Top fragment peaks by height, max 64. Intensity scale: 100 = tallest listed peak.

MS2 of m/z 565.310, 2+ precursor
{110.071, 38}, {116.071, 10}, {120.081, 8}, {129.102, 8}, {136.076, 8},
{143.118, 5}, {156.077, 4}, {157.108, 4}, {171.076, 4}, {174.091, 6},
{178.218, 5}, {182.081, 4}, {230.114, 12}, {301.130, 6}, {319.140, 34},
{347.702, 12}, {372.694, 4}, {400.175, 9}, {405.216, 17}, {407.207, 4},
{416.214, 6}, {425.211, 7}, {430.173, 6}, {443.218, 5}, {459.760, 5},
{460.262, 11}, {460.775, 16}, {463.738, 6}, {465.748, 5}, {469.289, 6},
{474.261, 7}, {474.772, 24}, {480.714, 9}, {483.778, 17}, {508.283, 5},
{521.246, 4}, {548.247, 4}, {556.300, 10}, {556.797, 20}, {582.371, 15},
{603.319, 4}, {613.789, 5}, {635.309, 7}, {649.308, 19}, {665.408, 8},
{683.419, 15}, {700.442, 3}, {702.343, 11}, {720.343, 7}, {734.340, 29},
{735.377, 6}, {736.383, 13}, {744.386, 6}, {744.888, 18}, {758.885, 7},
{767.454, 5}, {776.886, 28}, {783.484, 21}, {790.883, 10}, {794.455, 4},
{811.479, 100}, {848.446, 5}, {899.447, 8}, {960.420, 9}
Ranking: {"RQALLTQHY": 0.99}
Modified residues: none | Elemental formula: C50H80N16O14 | Share of listed intensity explained: 45% | Backbone bonds with an ion: 5 of 8 | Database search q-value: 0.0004 | Source protein: UDP-N-acetylhexosamine pyrophosphorylase-like protein 1 (UAP1L1, Q3KQV9) | Position in protein: 424-432 | Protein's organism: Homo sapiens | Residues the ladder does not order: R1-L4
Assigned peaks:
811.479  b(7)
110.071  Imm-H
319.140  y(2)
474.772  b(8)++
783.484  a(7)
556.797  p-NH3++
582.371  b(5)
683.419  b(6)
230.114  int(TQ)
556.300  p-H2O++
665.408  b(6)-H2O
136.076  Imm-Y
430.173  y(3)-NH3
469.289  b(4)
301.130  y(2)-H2O
794.455  b(7)-NH3
182.081  y(1)
548.247  y(4)

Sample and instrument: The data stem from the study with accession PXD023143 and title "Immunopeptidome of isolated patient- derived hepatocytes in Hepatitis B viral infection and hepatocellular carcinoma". Species of origin: Homo sapiens. Conditions of this sample: extract: HLA-I bound peptides (immunoprecipitation). Peptides analyzed as is, no protease digest. Precursors were fragmented using HCD; instrument: Orbitrap Fusion Lumos.